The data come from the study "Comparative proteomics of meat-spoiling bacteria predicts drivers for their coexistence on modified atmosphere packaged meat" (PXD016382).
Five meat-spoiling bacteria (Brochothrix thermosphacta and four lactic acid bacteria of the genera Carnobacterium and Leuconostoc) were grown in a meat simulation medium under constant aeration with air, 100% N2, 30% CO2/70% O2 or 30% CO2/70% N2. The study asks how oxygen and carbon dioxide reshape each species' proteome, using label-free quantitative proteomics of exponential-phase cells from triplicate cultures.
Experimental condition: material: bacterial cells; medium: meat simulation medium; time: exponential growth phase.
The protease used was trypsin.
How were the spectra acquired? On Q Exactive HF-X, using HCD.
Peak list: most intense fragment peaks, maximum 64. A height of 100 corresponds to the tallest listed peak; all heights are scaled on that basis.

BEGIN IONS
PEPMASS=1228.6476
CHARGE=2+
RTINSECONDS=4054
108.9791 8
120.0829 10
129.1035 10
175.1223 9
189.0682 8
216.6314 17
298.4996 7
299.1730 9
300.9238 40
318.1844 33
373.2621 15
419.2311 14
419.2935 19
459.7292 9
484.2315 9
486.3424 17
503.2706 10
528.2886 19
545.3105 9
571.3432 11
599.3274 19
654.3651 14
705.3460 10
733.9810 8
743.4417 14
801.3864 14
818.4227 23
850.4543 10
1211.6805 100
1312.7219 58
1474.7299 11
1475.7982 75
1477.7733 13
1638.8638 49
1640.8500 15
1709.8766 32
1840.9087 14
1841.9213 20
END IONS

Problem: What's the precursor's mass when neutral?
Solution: Evaluating 2 × (m/z − 1.00728) gives 2455.281 Da.

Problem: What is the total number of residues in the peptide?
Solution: 21 residues long.

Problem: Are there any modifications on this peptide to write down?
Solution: No reportable modification.

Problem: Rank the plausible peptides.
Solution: FGIINAMAYYTPEELQEIVVR
Reliability: 0.99

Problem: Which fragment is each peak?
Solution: imm(F) = 120.0829; y1 = 175.1223; int(INA) = 299.1730; b3 = 318.1844; y3 = 373.2621; y4 = 486.3424; b5-NH3 = 528.2886; b5 = 545.3105; b6-NH3 = 599.3274; y6 = 743.4417; b8-NH3 = 801.3864; b8 = 818.4227; y10 = 1211.6805; y11 = 1312.7219; y12 = 1475.7982; y13 = 1638.8638; y14 = 1709.8766; y15 = 1840.9087; b16 = 1841.9213